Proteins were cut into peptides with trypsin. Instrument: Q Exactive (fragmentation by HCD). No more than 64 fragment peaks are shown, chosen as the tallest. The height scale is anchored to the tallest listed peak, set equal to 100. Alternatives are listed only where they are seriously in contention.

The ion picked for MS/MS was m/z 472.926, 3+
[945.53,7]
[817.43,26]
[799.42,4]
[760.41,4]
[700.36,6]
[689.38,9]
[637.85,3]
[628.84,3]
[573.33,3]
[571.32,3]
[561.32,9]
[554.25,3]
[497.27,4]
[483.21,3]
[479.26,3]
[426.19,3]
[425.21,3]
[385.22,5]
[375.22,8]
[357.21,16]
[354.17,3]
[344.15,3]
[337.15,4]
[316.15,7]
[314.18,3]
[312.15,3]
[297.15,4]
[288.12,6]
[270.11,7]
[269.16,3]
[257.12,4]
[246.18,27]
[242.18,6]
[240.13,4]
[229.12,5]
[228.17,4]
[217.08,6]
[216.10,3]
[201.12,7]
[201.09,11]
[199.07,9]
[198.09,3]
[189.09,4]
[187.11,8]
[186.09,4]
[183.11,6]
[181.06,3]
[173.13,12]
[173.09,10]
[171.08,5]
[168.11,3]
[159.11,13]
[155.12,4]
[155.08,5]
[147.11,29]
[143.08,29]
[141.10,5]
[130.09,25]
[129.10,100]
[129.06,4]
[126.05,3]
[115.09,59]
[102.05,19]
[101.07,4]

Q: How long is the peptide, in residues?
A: The peptide is 15 residues long.

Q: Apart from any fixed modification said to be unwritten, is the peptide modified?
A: No, none to report.

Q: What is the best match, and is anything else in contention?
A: AAESLKGAGASVEVK - 0.99

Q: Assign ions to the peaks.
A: GA-CO internal 101.07, immonium E 102.05, a2 115.09, GA internal 129.06, y1-H2O 129.10, y1-NH3 130.09, b2 143.08, y1 147.11, SV-CO internal 159.11, AE-CO internal 173.09, SL-CO internal 173.13, SL-H2O internal 183.11, GAG internal 186.09, SV internal 187.11, ES-CO internal 189.09, GAS-H2O internal 198.09, ES-H2O internal 199.07, AE internal 201.09, SL internal 201.12, GAS internal 216.10, ES internal 217.08, y2-H2O 228.17, VE internal 229.12, LK internal 242.18, y2 246.18, GAGA internal 257.12, AES-H2O internal 270.11, AES internal 288.12, KGAG internal 314.18, SVE internal 316.15, y3-H2O 357.21, y3 375.22, y5 561.32, y12++ 573.33, y13-H2O++ 628.84, y13++ 637.85, y7 689.38, y8 760.41, y9-H2O 799.42, y9 817.43, y10 945.53

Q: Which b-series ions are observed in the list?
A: b2.

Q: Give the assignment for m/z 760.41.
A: The annotation at m/z 760.41 is y8, which stands for the last 8 residues (AGASVEVK), charge 1+.